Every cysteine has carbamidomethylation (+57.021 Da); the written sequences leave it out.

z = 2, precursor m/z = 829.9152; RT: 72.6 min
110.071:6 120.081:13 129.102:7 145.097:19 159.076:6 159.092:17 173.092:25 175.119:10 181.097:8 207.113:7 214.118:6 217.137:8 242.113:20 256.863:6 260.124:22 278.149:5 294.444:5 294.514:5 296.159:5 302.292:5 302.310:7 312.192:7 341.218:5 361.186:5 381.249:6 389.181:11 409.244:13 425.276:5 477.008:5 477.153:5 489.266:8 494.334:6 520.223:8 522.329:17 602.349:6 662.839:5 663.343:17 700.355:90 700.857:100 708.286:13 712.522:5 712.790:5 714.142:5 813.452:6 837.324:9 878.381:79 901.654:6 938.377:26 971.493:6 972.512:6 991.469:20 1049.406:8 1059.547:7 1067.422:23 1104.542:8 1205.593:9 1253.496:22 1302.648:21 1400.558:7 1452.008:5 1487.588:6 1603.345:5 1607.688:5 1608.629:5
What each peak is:
m/z 159.08: b2
m/z 175.12: y1
m/z 242.11: b3-H2O
m/z 260.12: b3
m/z 278.15: internal-TPP-H2O
m/z 296.16: internal-TPP
m/z 312.19: internal-PTL
m/z 409.24: internal-PPTL
m/z 425.28: internal-PTLI
m/z 522.33: internal-PPTLI
m/z 700.36: y12++
m/z 700.86: y12++ 13C
m/z 878.38: y7
m/z 991.47: y8
m/z 1104.54: y9
m/z 1205.59: y10
m/z 1302.65: y11
Plausible peptides:
#1 TGTPPTLIPECYGPR (confident, 99%)
Chemical formula: C73H115N19O23S
Theoretical neutral mass: 1657.8134 Da
Backbone bonds with an ion: 8 of 14
Residues whose order the peaks leave open: T1-G2, P9-P14
Probably co-isolated: TASFWETEGMDEEK/2 at m/z 830.35, with b2 173.09, y4 520.22, y6 708.29, y7 837.32, y8 938.38, y9 1067.42, y10 1253.50, y11 1400.56, y12 1487.59

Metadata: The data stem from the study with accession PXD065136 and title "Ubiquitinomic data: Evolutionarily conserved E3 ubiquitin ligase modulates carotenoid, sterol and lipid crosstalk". This one is from Phaffia rhodozyma. Recorded for this sample: strain: CBS 6938; material: cells; time: 12 h culture; extract: K-ε-GG ubiquitin remnant peptide enrichment. Proteolysis: trypsin. Fragment spectra were generated by HCD and measured on Q Exactive HF-X.